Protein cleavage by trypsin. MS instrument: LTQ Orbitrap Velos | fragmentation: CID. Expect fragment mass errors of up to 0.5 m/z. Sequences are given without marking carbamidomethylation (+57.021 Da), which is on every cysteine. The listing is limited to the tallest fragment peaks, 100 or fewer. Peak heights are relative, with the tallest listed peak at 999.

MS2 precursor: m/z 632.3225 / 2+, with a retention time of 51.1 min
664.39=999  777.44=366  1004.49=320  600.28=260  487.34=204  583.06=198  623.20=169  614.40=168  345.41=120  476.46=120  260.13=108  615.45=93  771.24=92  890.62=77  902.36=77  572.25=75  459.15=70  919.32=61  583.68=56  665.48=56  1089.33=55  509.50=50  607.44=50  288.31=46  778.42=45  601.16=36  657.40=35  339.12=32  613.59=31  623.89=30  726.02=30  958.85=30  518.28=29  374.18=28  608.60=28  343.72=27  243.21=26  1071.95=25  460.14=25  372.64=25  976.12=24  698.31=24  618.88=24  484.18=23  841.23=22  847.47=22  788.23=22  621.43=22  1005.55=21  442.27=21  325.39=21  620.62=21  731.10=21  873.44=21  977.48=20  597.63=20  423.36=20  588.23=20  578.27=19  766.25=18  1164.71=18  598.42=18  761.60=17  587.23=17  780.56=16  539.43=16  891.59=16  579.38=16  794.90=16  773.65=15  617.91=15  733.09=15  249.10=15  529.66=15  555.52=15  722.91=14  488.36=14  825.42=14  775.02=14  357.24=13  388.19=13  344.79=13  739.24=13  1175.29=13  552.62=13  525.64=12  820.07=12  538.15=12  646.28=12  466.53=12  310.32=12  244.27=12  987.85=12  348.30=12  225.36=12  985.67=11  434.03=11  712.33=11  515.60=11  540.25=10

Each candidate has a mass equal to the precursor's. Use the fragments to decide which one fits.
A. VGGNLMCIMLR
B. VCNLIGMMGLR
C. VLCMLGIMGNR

Choose B, VCNLIGMMGLR. A count of matched b and y ions gives 7 for A, 19 for B and 4 for C.

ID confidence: 99%
Peak annotations:
mz,ion
260.13,b2
288.31,y2
345.41,y3
374.18,b3
476.46,y4
487.34,b4
488.36,b4 M+1
583.06,y10^2
600.28,b5
601.16,b5 M+1
607.44,y5
623.20,precursor-18^2
657.40,b6
664.39,y6
665.48,y6 M+1
771.24,b7-17
777.44,y7
778.42,y7 M+1
873.44,y8-17
890.62,y8
891.59,y8 M+1
902.36,b8-17
1004.49,y9
1005.55,y9 M+1